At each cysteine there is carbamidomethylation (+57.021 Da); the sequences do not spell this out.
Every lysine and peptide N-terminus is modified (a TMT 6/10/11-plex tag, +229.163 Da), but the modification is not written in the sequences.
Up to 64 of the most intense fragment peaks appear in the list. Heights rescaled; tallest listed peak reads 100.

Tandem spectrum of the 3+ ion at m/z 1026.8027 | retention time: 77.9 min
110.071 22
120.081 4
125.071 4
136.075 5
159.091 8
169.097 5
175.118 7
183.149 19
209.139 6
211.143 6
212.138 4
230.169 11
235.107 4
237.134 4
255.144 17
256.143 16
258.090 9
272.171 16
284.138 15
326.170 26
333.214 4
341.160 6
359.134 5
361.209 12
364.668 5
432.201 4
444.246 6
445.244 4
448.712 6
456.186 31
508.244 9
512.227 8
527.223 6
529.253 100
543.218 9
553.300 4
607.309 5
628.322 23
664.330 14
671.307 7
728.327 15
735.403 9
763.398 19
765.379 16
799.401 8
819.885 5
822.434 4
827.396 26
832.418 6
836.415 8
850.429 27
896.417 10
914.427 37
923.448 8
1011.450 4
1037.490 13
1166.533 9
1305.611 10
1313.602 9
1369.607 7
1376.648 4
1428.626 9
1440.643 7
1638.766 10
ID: MM[Oxidation]YGVSPWGDAPIDFENSAHVPCPR
How sure: fairly confident
Also possible: n/a
Modified residues: oxidation on M2
Elemental formula: C133[13C]4H201N34[15N]O40S3
Mass error: -5.6 ppm
Share of listed intensity explained: 92%
Cleavages seen: 20 of 24
Source protein: Acetyl-CoA carboxylase 1 (Acaca, Q5SWU9)
Residues: 477-501
Observed mass: 3077.386 Da
Stretches of unproven order: P7-D10, P12-I13
Peaks accounted for: 529.253: y4 | 914.427: b6 | 456.186: int(PWGD) | 850.429: b6-CH4SO | 827.396: b5 | 326.170: int(PID) | 628.322: y5 | 110.071: H immonium | 183.149: int(PI-CO) | 763.398: b5-CH4SO | 255.144: y2-NH3 | 256.143: int(PW-CO) | 272.171: y2 | 765.379: y6 | 284.138: int(PW) | 728.327: b4 | 664.330: b4-CH4SO | 1037.490: y9 | 361.209: b1 | 230.169: intact tag | 1638.766: y14 | 1305.611: b10-CH4SO | 896.417: b6-H2O | 258.090: int(PC) | 1428.626: y12 | 1166.533: y10 | 508.244: b2 | 1313.602: y11 | 836.415: y7 | 799.401: a5 | 512.227: y4-NH3 | 159.091: W immonium | 923.448: y8 | 175.118: y1 | 1369.607: b10 | 671.307: b3 | 1440.643: b11 | 211.143: int(PI) | 444.246: b2-CH4SO | 341.160: int(PWG) | 209.139: int(HV-CO) | 527.223: int(PWGDA) | 359.134: int(WGD) | 607.309: b3-CH4SO | 169.097: int(AP) | 819.885: y14^2 | 136.075: Y immonium | 1376.648: b11-CH4SO | 120.081: F immonium | 432.201: y3 | 237.134: int(HV) | 333.214: a1

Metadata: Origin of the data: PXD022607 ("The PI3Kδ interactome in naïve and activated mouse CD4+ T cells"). In terms of species, the sample is from Mus musculus. Sample details: material: CD4+ T cell blasts; extract: streptavidin affinity purification; mixed: p110δ-AviTag vs control pull-down, unstimulated vs TCR-stimulated. Protein cleavage by trypsin. The measurements used Q Exactive Plus as the mass spectrometer and HCD for fragmentation.